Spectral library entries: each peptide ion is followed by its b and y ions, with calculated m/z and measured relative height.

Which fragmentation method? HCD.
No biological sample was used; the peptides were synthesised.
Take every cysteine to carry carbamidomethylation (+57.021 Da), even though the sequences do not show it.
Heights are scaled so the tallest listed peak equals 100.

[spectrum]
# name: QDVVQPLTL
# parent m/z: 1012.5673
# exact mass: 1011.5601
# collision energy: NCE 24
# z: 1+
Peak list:
233.150 3 [y(2)]
244.093 4 [b(2)]
343.161 19 [b(3)]
346.234 1 [y(3)]
442.230 25 [b(4)]
443.286 83 [y(4)]
570.288 100 [b(5)]
571.345 39 [y(5)]
667.341 4 [b(6)]
670.413 7 [y(6)]
769.482 2 [y(7)]
780.425 23 [b(7)]
881.473 29 [b(8)]

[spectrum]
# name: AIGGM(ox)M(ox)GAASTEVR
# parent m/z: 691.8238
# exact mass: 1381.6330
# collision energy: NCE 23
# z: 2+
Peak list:
175.119 8 [y(1)]
185.128 8 [b(2)]
242.150 2 [b(3)]
274.187 8 [y(2)]
299.171 2 [b(4)]
403.230 6 [y(3)]
446.207 5 [b(5)]
469.224 1 [y(9)^2]
504.278 8 [y(4)]
542.742 11 [y(10)^2]
571.252 14 [y(11)^2]
591.310 21 [y(5)]
593.242 5 [b(6)]
599.763 100 [y(12)^2]
650.264 3 [b(7)]
656.305 12 [y(13)^2]
662.347 26 [y(6)]
721.301 6 [b(8)]
733.384 7 [y(7)]
790.405 21 [y(8)]
792.338 6 [b(9)]
879.370 2 [b(10)]
937.441 16 [y(9)]
980.418 1 [b(11)]
1084.476 2 [y(10)]
1109.460 2 [b(12)]
1141.498 2 [y(11)]
1198.519 15 [y(12)]
1208.529 3 [b(13)]

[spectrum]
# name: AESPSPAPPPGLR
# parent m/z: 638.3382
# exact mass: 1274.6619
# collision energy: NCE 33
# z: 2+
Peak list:
175.119 3 [y(1)]
201.087 22 [b(2)]
288.119 12 [b(3)]
288.203 1 [y(2)]
318.695 85 [y(6)^2]
345.224 1 [y(3)]
354.214 2 [y(7)^2]
385.172 3 [b(4)]
402.740 51 [y(8)^2]
442.277 7 [y(4)]
446.256 9 [y(9)^2]
472.204 5 [b(5)]
494.782 13 [y(10)^2]
538.298 11 [y(11)^2]
539.330 16 [y(5)]
569.257 1 [b(6)]
636.383 100 [y(6)]
640.294 5 [b(7)]
707.420 13 [y(7)]
737.346 1 [b(8)]
804.473 76 [y(8)]
834.399 1 [b(9)]
891.505 20 [y(9)]
988.557 18 [y(10)]
1075.589 6 [y(11)]

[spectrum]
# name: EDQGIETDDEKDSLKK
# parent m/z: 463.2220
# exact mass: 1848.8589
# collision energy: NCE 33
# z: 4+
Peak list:
147.113 81 [y(1)]
159.113 4 [y(4)^3]
238.166 15 [y(4)^2]
245.077 10 [b(2)]
275.208 29 [y(2)]
359.727 8 [y(6)^2]
359.852 5 [y(9)^3]
373.135 7 [b(3)]
388.292 5 [y(3)]
393.535 9 [y(10)^3]
424.248 21 [y(7)^2]
430.157 35 [b(4)]
474.244 23 [y(12)^3]
481.761 40 [y(8)^2]
539.275 54 [y(9)^2]
543.241 11 [b(5)]
589.799 100 [y(10)^2]
654.320 66 [y(11)^2]
718.446 14 [y(6)]
739.373 5 [y(13)^2]
847.488 11 [y(7)]
962.515 11 [y(8)]
1077.542 11 [y(9)]

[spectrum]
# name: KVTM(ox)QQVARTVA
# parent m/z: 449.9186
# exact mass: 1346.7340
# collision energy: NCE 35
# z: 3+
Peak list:
189.123 2 [y(2)]
228.171 13 [b(2)]
238.631 5 [b(4)^2]
290.171 1 [y(3)]
302.660 35 [b(5)^2]
308.692 1 [y(6)^2]
329.218 16 [b(3)]
366.689 8 [b(6)^2]
446.272 12 [y(4)]
476.254 16 [b(4)]
517.309 100 [y(5)]
529.792 6 [b(9)^2]
580.316 8 [b(10)^2]
604.312 10 [b(5)]
616.378 58 [y(6)]
629.850 1 [b(11)^2]
732.371 8 [b(6)]
744.436 9 [y(7)]
872.495 1 [y(8)]
902.476 1 [b(8)]

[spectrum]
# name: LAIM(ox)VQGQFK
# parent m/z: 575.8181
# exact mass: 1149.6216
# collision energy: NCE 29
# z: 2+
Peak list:
147.113 27 [y(1)]
185.128 57 [b(2)]
294.181 19 [y(2)]
298.213 19 [b(3)]
304.164 2 [y(5)^2]
422.240 2 [y(3)]
427.215 18 [y(7)^2]
445.248 18 [b(4)]
479.261 38 [y(4)]
483.758 72 [y(8)^2]
519.276 9 [y(9)^2]
544.316 15 [b(5)]
607.320 42 [y(5)]
672.375 2 [b(6)]
706.388 91 [y(6)]
853.424 100 [y(7)]
966.508 42 [y(8)]
1037.545 23 [y(9)]

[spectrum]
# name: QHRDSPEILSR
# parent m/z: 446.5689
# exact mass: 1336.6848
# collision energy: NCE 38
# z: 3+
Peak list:
175.119 65 [y(1)]
262.151 46 [y(2)]
357.711 3 [y(6)^2]
375.235 100 [y(3)]
422.226 3 [b(3)]
488.319 91 [y(4)]
536.791 12 [y(9)^2]
537.253 3 [b(4)]
605.320 13 [y(10)^2]
617.362 48 [y(5)]
624.285 7 [b(5)]
714.414 25 [y(6)]
801.446 12 [y(7)]
850.380 11 [b(7)]
916.473 4 [y(8)]

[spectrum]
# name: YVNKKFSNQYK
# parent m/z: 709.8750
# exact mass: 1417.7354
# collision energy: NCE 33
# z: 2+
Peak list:
147.113 24 [y(1)]
263.139 43 [b(2)]
310.176 26 [y(2)]
377.182 23 [b(3)]
578.809 46 [y(9)^2]
628.343 29 [y(10)^2]
639.310 29 [y(5)]
786.378 69 [y(6)]
914.473 100 [y(7)]
1042.568 26 [y(8)]
1109.574 24 [b(9)]
1156.611 45 [y(9)]

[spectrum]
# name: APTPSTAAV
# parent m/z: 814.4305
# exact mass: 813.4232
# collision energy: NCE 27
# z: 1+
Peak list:
169.097 4 [b(2)]
189.123 2 [y(2)]
260.160 1 [y(3)]
270.145 6 [b(3)]
361.208 3 [y(4)]
367.198 1 [b(4)]
454.230 8 [b(5)]
545.293 100 [y(6)]
555.277 12 [b(6)]
626.314 30 [b(7)]
646.341 10 [y(7)]
697.352 32 [b(8)]
743.393 7 [y(8)]